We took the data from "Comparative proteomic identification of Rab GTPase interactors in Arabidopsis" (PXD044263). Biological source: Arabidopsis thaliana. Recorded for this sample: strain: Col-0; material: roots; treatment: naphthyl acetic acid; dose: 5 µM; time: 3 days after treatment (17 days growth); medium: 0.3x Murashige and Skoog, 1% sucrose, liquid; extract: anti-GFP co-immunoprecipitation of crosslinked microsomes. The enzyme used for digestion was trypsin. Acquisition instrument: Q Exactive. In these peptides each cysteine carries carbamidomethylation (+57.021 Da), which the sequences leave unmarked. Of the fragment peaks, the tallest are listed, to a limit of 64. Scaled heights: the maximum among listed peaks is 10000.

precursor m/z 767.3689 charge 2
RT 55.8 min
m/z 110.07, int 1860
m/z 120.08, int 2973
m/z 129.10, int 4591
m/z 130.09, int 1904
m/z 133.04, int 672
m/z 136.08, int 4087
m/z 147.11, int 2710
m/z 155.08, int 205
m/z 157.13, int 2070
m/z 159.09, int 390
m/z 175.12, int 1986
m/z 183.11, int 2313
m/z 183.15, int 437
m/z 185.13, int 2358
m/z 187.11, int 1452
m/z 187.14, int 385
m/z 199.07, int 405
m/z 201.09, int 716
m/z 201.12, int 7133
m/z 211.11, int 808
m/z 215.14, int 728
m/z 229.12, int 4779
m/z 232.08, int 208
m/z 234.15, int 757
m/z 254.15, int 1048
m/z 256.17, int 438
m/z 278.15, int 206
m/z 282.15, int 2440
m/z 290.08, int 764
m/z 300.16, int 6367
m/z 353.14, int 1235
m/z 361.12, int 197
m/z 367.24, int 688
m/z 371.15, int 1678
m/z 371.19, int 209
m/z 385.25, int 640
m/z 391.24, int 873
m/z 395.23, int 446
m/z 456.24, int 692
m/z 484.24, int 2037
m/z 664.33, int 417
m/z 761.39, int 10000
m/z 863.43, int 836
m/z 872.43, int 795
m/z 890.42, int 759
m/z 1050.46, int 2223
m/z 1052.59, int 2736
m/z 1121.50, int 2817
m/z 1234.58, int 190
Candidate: EVALACEPGSELMK
Certainty: very strong
Modifications: only the fixed ones | Calculated monoisotopic mass: 1532.7215 Da | Precursor mass error: +1.2 ppm | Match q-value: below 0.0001 | Order not shown by the fragments: E1-V2, G9-E11
Ion assignments: 147.11 y1 | 278.15 y2 | 391.24 y3 | 664.33 y6 | 761.39 y7 | 890.42 y8 | 1050.46 y9 | 1121.50 y10 | 1234.58 y11 | 229.12 b2 | 300.16 b3 | 129.10 y1-H2O | 130.09 y1-NH3 | 872.43 y8-H2O | 211.11 b2-H2O | 282.15 b3-H2O | 395.23 b4-H2O | 201.12 a2 | 155.08 PG internal | 157.13 AL-CO internal | 185.13 AL internal | 232.08 AC internal | 256.17 ALA internal | 290.08 CE internal | 361.12 ACE internal | 371.15 EPGS internal | 484.24 PGSEL internal | 133.04 immonium C(cam)